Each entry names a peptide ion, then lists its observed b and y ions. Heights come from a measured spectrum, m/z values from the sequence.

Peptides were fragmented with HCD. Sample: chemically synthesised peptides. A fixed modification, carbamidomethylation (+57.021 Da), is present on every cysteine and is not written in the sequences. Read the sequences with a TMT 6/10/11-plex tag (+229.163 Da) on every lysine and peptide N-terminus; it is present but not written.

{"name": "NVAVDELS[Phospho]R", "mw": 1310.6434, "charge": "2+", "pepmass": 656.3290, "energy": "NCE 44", "mzs": [175.119, 344.213, 435.192, 443.282, 514.319, 613.387, 728.414, 857.457], "intensities": [0.41, 1.00, 0.04, 0.83, 0.99, 0.28, 0.81, 0.18], "ann": ["y1", "b1", "y7^2", "b2", "b3", "b4", "b5", "b6"]}

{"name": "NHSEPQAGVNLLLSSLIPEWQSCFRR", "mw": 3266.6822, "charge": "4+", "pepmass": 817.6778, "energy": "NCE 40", "mzs": [175.119, 241.140, 284.656, 331.220, 344.213, 349.177, 397.703, 461.733, 478.288, 481.272, 497.251, 520.248, 525.762, 568.304, 575.296, 632.318, 633.296, 688.860, 689.838, 697.347, 746.380, 789.896, 794.399, 833.412, 845.460, 889.954, 922.458, 946.496, 993.495, 1003.038, 1039.489, 1050.517, 1060.059, 1138.104, 1149.585, 1173.623, 1263.628, 1265.584, 1378.668, 1665.817], "intensities": [0.20, 0.06, 0.12, 0.01, 0.18, 0.28, 0.26, 0.43, 0.02, 0.26, 0.21, 0.12, 0.46, 0.22, 0.12, 0.18, 0.29, 0.09, 0.08, 1.00, 0.04, 0.09, 0.03, 0.31, 0.02, 0.34, 0.11, 0.27, 0.05, 0.11, 0.04, 0.09, 0.17, 0.09, 0.04, 0.10, 0.02, 0.21, 0.02, 0.01], "ann": ["y1", "b2^2", "b3^2", "y2", "b1", "b4^2", "b5^2", "b6^2", "y3", "b2", "b7^2", "y7^2", "b8^2", "b3", "b9^2", "b10^2", "y9^2", "b11^2", "y10^2", "b4", "y11^2", "y12^2", "b5", "y13^2", "b14^2", "y14^2", "b6", "y15^2", "b7", "y16^2", "y7", "b8", "y17^2", "y19^2", "b9", "y20^2", "b10", "y9", "y10", "y13"]}

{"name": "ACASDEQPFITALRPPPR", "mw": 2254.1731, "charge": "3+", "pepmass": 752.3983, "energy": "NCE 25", "mzs": [175.119, 301.207, 461.238, 466.277, 532.275, 619.307, 622.378, 632.880, 696.909, 734.334, 761.430, 862.460, 863.377, 895.459, 897.979, 907.547, 977.994, 991.435, 1041.038, 1348.641], "intensities": [0.29, 0.18, 0.12, 0.65, 0.06, 0.06, 0.06, 0.12, 0.41, 0.82, 0.94, 0.18, 0.35, 1.00, 0.12, 0.06, 0.29, 0.47, 0.24, 0.06], "ann": ["y1", "b1", "b2", "y4", "b3", "b4", "y5", "y11^2", "y12^2", "b5", "y13^2", "y15^2", "b6", "b14^2", "y16^2", "y8", "y17^2", "b7", "b17^2", "b10"]}

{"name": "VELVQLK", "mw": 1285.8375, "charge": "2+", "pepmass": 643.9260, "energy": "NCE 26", "mzs": [329.239, 376.276, 458.281, 489.360, 571.365, 617.418, 670.434, 716.487, 798.492, 829.571, 911.576, 958.613], "intensities": [0.87, 0.86, 0.91, 0.59, 0.67, 0.85, 0.80, 0.69, 0.44, 0.62, 0.31, 1.00], "ann": ["b1", "y1", "b2", "y2", "b3", "y3", "b4", "y4", "b5", "y5", "b6", "y6"]}

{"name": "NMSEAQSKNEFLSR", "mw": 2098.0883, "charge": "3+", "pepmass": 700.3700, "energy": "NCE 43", "mzs": [175.119, 262.151, 344.213, 375.235, 475.254, 522.303, 562.286, 605.343, 651.346, 667.861, 669.372, 691.328, 704.891, 724.882, 762.365, 765.389, 769.412, 789.403, 812.928, 862.938, 878.448, 890.424, 962.996, 977.456, 1122.647, 1209.679, 1337.737, 1408.775], "intensities": [1.00, 0.23, 0.98, 0.13, 0.38, 0.41, 0.30, 0.04, 0.09, 0.08, 0.02, 0.53, 0.06, 0.12, 0.25, 0.11, 0.01, 0.14, 0.03, 0.02, 0.02, 0.14, 0.05, 0.08, 0.02, 0.03, 0.01, 0.02], "ann": ["y1", "y2", "b1", "y3", "b2", "y4", "b3", "y8^2", "y5", "b8^2", "y9^2", "b4", "y10^2", "b9^2", "b5", "y6", "y11^2", "b10^2", "y12^2", "b11^2", "y13^2", "b6", "b13^2", "b7", "y7", "y8", "y9", "y10"]}

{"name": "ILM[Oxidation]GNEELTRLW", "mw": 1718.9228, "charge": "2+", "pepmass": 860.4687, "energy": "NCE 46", "mzs": [205.097, 318.181, 343.254, 456.338, 474.282, 575.330, 603.374, 660.395, 688.414, 774.438, 817.457, 903.481, 946.499, 1032.523, 1060.542, 1117.564], "intensities": [0.13, 0.12, 1.00, 0.55, 0.22, 0.10, 0.06, 0.02, 0.21, 0.04, 0.13, 0.03, 0.04, 0.02, 0.03, 0.14], "ann": ["y1", "y2", "b1", "b2", "y3", "y4", "b3", "b4", "y5", "b5", "y6", "b6", "y7", "b7", "y8", "y9"]}

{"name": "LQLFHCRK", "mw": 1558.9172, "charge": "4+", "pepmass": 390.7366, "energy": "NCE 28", "mzs": [277.160, 326.183, 343.254, 346.707, 363.878, 376.276, 415.237, 471.313, 488.771, 545.313, 584.397, 609.342, 731.465], "intensities": [0.12, 0.07, 0.20, 0.17, 0.03, 0.03, 1.00, 0.44, 0.75, 0.22, 0.18, 0.01, 0.02], "ann": ["y4^3", "y5^3", "b1", "y3^2", "y6^3", "y1", "y4^2", "b2", "y5^2", "y6^2", "b3", "y7^2", "b4"]}

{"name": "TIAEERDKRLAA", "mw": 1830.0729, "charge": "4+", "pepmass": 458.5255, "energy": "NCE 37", "mzs": [161.092, 331.218, 353.559, 394.271, 396.573, 430.277, 444.302, 451.785, 465.266, 467.942, 500.961, 515.339, 522.780, 644.382, 658.878, 694.396, 750.938, 773.424], "intensities": [0.03, 0.16, 0.12, 0.37, 1.00, 0.02, 0.27, 0.11, 0.02, 0.02, 0.06, 0.21, 0.22, 0.39, 0.02, 0.03, 0.02, 0.03], "ann": ["y2", "b1", "y7^3", "y5^2", "y8^3", "y4", "b2", "y6^2", "b6^2", "b8^3", "y11^3", "b3", "b7^2", "b4", "y9^2", "y10^2", "y11^2", "b5"]}

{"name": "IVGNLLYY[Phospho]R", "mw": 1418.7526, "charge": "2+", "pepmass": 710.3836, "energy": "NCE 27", "mzs": [175.119, 343.254, 442.323, 499.344, 581.212, 613.387, 694.296, 726.471, 839.555, 978.444, 1002.619, 1077.513, 1245.648], "intensities": [0.59, 1.00, 0.57, 0.10, 0.20, 0.10, 0.14, 0.36, 0.41, 0.45, 0.21, 0.69, 0.21], "ann": ["y1", "b1", "b2", "b3", "y3", "b4", "y4", "b5", "b6", "y7", "b7", "y8", "b8"]}

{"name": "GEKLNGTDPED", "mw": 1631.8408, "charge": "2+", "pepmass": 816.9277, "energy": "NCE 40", "mzs": [134.045, 263.087, 287.192, 360.140, 416.234, 475.167, 500.813, 529.324, 579.848, 637.361, 750.409, 773.492, 886.576, 1000.619, 1057.641, 1158.688, 1273.715], "intensities": [0.02, 0.03, 0.04, 0.20, 0.10, 0.02, 0.16, 0.09, 0.09, 1.00, 0.03, 0.06, 0.03, 0.05, 0.02, 0.02, 0.07], "ann": ["y1", "y2", "b1", "y3", "b2", "y4", "b5^2", "b6^2", "b7^2", "b8^2", "b10^2", "b3", "b4", "b5", "b6", "b7", "b8"]}

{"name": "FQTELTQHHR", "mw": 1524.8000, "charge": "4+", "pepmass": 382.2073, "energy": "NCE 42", "mzs": [156.593, 175.119, 225.122, 312.178, 339.675, 377.239, 449.237, 505.297, 577.295, 606.345, 678.343, 791.427], "intensities": [0.05, 1.00, 0.17, 0.60, 0.08, 0.61, 0.34, 0.17, 0.13, 0.03, 0.13, 0.02], "ann": ["y2^2", "y1", "y3^2", "y2", "y5^2", "b1", "y3", "b2", "y4", "b3", "y5", "y6"]}

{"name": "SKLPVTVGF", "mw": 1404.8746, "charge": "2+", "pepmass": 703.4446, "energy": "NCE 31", "mzs": [166.086, 223.108, 317.202, 322.176, 423.224, 442.802, 492.336, 542.860, 592.394, 619.345, 620.905, 674.460, 732.429, 787.544, 884.597, 983.665, 1084.713, 1089.687, 1183.781], "intensities": [0.03, 0.05, 0.01, 0.01, 0.02, 0.04, 0.46, 1.00, 0.67, 0.04, 0.45, 0.06, 0.01, 0.13, 0.01, 0.09, 0.08, 0.01, 0.01], "ann": ["y1", "y2", "b1", "y3", "y4", "b4^2", "b5^2", "b6^2", "b7^2", "y6", "b8^2", "b2", "y7", "b3", "b4", "b5", "b6", "y8", "b7"]}